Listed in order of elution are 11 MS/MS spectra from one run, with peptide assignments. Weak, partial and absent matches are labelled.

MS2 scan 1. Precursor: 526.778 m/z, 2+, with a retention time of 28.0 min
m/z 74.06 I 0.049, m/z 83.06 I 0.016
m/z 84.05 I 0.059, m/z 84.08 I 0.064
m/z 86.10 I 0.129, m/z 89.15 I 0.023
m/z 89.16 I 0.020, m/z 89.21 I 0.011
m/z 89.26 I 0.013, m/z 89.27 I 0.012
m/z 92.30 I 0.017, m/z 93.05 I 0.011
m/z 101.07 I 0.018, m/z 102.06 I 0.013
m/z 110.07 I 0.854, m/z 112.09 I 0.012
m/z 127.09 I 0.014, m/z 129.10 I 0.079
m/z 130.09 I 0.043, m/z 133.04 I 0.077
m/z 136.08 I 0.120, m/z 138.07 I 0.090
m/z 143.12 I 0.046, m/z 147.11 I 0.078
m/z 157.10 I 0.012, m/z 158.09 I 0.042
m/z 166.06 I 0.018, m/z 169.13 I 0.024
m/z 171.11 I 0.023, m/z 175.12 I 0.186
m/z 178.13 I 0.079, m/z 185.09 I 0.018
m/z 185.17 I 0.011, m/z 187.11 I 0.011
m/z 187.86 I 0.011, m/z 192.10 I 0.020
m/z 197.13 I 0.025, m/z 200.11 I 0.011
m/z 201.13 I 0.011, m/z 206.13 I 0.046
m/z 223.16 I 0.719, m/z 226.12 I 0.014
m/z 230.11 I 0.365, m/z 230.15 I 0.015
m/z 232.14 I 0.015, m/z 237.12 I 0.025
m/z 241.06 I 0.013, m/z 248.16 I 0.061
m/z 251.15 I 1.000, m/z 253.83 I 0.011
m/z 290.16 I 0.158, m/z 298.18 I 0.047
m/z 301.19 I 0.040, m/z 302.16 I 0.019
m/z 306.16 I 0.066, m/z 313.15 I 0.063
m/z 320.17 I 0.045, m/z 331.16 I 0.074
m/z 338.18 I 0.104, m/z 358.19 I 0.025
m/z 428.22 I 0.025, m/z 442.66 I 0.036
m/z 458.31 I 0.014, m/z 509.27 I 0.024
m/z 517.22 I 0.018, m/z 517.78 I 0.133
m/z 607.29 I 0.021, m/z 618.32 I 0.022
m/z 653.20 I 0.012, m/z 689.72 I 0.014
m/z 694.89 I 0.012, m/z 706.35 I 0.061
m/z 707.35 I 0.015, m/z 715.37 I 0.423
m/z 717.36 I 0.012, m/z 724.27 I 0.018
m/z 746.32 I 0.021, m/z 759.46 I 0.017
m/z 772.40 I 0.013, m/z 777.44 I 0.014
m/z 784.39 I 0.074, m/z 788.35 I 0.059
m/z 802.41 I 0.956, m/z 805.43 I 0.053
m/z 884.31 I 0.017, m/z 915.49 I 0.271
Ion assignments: Imm-E-H2O 84.05, Imm-L/I 86.10, Imm-Q 101.07, Imm-E 102.06, Imm-H 110.07, Imm-R-NH3 112.09, int(SP-CO) 157.10, y1-NH3 158.09, y1 175.12, int(SP) 185.09, int(SV) 187.11, int(LS) 201.13, a2 223.16, b2 251.15, int(LSP) 298.18, b6-H2O(2+) 302.16, b3-H2O 320.17, b3 338.18, y6(2+) 358.19, y5 618.32, y6 715.37, y7-H2O 784.39, y7 802.41, y8 915.49
Candidate peptides:
1) HLSPSVQER | confident

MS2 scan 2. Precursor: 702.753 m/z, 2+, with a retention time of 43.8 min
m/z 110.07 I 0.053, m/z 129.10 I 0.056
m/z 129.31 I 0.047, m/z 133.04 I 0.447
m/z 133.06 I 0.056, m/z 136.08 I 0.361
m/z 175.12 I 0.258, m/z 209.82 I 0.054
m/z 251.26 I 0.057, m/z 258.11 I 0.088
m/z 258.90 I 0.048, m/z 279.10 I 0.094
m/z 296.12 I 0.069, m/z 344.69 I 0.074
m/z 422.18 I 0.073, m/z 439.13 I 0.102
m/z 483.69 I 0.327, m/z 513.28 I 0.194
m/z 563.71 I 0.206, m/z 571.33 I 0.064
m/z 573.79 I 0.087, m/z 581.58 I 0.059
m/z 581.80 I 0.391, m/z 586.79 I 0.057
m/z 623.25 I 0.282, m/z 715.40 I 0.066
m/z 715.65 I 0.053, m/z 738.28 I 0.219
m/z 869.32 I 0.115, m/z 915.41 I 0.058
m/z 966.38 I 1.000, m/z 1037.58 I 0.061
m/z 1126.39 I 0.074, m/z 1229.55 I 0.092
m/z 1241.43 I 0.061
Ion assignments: Imm-C(cam) 133.04, Imm-Y 136.08, y1 175.12, b2 279.10, y3 422.18, b3 439.13, y8(2+) 483.69, y9(2+) 563.71, y5 623.25, y6 738.28, y7 869.32, y8 966.38, y9 1126.39, y10 1241.43
Candidate peptides:
1) YDC[+57.0215]PMDNSSC[+57.0215]R | confident

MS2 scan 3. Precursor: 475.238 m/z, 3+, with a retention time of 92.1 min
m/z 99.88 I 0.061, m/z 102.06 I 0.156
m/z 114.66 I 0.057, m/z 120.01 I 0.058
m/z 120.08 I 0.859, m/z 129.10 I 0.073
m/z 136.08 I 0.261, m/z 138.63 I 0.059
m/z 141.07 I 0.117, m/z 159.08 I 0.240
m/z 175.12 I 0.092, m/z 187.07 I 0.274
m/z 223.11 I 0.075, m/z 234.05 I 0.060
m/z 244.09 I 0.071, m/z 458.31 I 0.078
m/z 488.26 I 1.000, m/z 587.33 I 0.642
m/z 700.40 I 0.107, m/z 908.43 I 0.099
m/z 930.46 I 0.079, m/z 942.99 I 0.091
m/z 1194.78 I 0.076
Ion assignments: Imm-E 102.06, Imm-F 120.08, a2 159.08, y1 175.12, b2 187.07, int(NE) 244.09, y4 488.26, y5 587.33, y6 700.40
Candidate peptides:
1) GEFFNELVGQQR | fairly confident

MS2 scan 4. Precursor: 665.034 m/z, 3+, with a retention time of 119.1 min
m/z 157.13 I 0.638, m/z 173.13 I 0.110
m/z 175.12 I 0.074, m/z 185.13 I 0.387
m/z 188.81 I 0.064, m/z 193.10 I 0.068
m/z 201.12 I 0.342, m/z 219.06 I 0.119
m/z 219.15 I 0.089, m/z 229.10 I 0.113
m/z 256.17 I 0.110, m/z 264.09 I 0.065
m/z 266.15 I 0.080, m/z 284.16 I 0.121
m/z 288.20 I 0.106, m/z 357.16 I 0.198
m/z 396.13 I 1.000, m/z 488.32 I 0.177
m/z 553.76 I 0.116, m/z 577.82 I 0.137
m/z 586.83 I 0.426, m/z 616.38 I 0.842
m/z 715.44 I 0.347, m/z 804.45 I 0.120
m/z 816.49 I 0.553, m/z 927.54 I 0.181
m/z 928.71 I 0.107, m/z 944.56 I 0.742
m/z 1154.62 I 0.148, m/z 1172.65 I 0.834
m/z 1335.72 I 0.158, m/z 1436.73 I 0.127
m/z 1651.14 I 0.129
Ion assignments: a2 157.13, int(TV-CO) 173.13, y1 175.12, b2 185.13, int(TV) 201.12, int(PM) 229.10, b3 256.17, y2 288.20, int(PMQ) 357.16, y4 488.32, y10-H2O(2+) 577.82, y10(2+) 586.83, y5 616.38, y6 715.44, y7 816.49, y8-NH3 927.54, y8 944.56, y10-H2O 1154.62, y10 1172.65, y11 1335.72, y12 1436.73
Candidate peptides:
1) AIATTVTYPMQTVQSILR | confident

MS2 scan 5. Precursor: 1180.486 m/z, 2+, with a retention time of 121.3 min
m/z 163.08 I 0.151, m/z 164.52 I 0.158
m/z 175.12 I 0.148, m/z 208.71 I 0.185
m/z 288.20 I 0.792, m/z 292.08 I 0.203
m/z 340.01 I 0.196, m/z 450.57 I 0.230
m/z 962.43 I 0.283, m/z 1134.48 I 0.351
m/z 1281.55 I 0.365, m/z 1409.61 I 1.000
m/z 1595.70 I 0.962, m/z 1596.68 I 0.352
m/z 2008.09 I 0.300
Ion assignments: y1 175.12, y2 288.20, b2 292.08, y8 962.43, y10 1134.48, y11 1281.55, y13 1409.61, y14 1595.70
Candidate peptides:
1) MC[+57.0215]VNMEWGAFGDNGC[+57.0215]LDDLR | fairly confident

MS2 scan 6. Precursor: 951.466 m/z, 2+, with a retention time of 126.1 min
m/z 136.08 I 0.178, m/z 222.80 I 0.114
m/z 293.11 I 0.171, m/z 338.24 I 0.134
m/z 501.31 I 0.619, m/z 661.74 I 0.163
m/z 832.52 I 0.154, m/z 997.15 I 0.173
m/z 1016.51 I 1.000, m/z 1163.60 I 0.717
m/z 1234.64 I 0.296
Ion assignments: Imm-Y 136.08, b2 293.11, y5 501.31, y10 1016.51, y11 1163.60, y12 1234.64
Candidate peptides:
1) YEFDLAFGELDTPGSLK | fairly confident

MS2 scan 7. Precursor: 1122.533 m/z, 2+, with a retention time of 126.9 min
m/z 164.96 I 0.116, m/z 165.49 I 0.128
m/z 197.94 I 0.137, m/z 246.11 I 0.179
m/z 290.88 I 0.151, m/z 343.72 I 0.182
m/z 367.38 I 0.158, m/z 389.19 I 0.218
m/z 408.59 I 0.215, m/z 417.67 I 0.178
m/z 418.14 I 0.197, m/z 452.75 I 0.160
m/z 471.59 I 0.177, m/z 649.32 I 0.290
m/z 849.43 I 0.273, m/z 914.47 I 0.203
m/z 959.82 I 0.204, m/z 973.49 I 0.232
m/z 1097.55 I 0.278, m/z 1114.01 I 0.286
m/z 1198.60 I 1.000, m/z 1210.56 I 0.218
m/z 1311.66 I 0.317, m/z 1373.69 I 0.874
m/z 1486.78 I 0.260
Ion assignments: b3 246.11, y5 649.32, y7 849.43, y9 1097.55, parent-NH3(2+) 1114.01, y10 1198.60
Candidate peptides:
1) SASLDNGGC[+57.0215]ALTTFSILEEMK | fairly confident

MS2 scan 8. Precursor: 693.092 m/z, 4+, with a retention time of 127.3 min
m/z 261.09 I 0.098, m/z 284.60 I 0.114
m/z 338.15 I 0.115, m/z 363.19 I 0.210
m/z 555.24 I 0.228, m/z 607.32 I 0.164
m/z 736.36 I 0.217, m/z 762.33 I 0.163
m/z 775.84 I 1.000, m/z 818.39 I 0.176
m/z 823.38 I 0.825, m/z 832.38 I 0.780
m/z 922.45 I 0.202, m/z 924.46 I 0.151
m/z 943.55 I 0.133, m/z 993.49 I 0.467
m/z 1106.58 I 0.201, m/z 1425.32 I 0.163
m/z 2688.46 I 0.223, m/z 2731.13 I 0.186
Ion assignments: y3 363.19, b10(2+) 555.24, y5 607.32, y6 736.36, b14(2+) 775.84, y7 823.38, b15(2+) 832.38, y8 922.45, b17(2+) 924.46, y9 993.49, y10 1106.58
Candidate peptides:
1) IGHTGM[+15.9949]ETEHIVDNILAVSEMLSEK | fairly confident

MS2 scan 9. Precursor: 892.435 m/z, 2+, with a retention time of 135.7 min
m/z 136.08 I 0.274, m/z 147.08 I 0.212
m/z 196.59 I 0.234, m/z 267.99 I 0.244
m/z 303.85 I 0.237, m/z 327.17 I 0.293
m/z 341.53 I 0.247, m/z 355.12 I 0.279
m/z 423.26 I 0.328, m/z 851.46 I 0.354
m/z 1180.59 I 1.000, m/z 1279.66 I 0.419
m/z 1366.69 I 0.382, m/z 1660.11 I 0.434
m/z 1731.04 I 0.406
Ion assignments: Imm-Y 136.08, y3 423.26, y6 851.46, y9 1180.59, y10 1279.66, y11 1366.69
Candidate peptides:
1) SAMQSVVDDWIELYK | fairly confident

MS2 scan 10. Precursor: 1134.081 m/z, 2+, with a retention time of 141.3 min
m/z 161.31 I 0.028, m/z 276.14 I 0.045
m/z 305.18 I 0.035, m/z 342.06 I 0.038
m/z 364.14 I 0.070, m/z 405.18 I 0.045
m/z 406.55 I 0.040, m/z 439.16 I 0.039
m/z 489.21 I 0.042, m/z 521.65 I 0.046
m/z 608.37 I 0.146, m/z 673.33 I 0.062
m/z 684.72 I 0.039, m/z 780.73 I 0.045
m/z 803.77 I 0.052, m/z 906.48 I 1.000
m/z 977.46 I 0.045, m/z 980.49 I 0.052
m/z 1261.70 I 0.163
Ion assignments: b3 364.14, y8 906.48
Candidate peptides:
1) EFSRSSLFFLFKESGVC[+57.0215]VK | tentative

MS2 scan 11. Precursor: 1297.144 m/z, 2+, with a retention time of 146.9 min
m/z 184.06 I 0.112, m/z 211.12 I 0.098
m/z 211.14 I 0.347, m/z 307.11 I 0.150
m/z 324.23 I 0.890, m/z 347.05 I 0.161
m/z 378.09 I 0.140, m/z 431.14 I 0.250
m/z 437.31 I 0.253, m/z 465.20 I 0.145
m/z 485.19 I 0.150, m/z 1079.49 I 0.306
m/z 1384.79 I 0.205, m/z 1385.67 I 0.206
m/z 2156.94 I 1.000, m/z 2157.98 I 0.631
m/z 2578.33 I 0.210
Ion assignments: b2 211.14, b3 324.23, b4 437.31, y11 1385.67
Candidate peptides:
1) IPLIPSTPEEMSEMLQLC[+57.0215]SYVR | tentative

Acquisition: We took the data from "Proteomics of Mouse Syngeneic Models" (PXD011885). Derived from Mus musculus. The sample: strain: EMT6; tumor type: breast cancer; extract: membrane-enriched fraction. Cleaved with trypsin. Instrument = Q Exactive; fragmentation = HCD.